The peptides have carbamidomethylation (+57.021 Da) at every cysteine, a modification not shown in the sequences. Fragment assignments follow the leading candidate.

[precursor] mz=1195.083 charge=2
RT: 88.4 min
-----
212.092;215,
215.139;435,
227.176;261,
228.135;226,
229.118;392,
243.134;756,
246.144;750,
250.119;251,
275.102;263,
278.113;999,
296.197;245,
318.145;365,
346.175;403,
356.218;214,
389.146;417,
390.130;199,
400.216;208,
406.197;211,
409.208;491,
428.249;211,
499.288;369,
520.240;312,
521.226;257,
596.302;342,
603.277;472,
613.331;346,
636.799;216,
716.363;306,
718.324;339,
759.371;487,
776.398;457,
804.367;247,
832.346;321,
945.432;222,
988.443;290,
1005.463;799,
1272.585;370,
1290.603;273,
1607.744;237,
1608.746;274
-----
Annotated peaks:
ion	m/z
int NY	278.113
b10	1005.463
int LE	243.134
y2	246.144
y3	409.208
b7-NH3	759.371
b7	776.398
int TL	215.139
y2-NH3	229.118
b13-H2O	1272.585
b5	499.288
b6	613.331
b6-NH3	596.302
y4-H2O	520.240
b10-NH3	988.443
b16-H2O M+1	1608.746
b13	1290.603
int LL	227.176
y4-NH3	521.226
int NY-CO	250.119
b3-H2O	296.197
b16-H2O	1607.744
y2-H2O	228.135
int LLE	356.218
int LEY	406.197
b4	428.249
Interpretation: VTLNANYGGDPTSYATLLEYNI - very likely, 90%
Mods: none; Calculated mass: 2388.1485 Da; Matched intensity: 71%; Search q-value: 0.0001; Neutral mass: 2388.151 Da; Order not shown by the fragments: V1-N4, G8-D10, P11-S13, Y14-E19, N21-I22

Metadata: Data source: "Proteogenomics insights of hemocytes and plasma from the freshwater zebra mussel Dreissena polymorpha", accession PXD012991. The sample is from Dreissena polymorpha. Proteins were cut into peptides with trypsin. MS/MS acquired on Q Exactive.